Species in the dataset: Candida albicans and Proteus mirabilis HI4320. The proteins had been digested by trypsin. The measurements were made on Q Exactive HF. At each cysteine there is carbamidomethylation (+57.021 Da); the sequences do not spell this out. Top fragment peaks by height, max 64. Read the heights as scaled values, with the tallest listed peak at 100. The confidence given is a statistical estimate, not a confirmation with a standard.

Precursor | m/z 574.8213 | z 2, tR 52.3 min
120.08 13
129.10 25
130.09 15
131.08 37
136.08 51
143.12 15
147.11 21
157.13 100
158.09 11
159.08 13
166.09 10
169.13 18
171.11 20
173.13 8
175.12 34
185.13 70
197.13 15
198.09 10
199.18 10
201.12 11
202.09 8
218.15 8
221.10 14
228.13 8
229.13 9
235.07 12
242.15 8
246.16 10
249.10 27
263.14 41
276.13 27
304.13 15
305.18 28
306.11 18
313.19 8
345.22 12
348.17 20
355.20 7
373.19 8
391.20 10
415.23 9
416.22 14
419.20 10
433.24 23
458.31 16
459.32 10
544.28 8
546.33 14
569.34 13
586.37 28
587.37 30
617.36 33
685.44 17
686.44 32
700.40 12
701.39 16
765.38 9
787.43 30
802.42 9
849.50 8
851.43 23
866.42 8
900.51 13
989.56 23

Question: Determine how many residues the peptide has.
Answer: 11 residues long.

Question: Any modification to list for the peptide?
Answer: Yes, namely oxidation on M5.

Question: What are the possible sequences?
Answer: ALLSM[Oxidation]AIQSAK
ID confidence: 99%
Other possibilities: nothing close

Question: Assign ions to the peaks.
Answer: y1-H2O (129.10), y1-NH3 (130.09), y1 (147.11), a2 (157.13), b2 (185.13), y2-NH3 (201.12), y2 (218.15), y3 (305.18), internal-SM[Oxidation]A (306.11), internal-AIQ (313.19), y4-H2O (415.23), y4-NH3 (416.22), internal-LSM[Oxidation]A (419.20), y4 (433.24), y5 (546.33), y6 (617.36), y7-CH4SO (700.40), y8-CH4SO (787.43), y8 (851.43), y9-CH4SO (900.51)

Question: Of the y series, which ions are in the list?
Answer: y1, y2, y3, y4, y5, y6 and y8.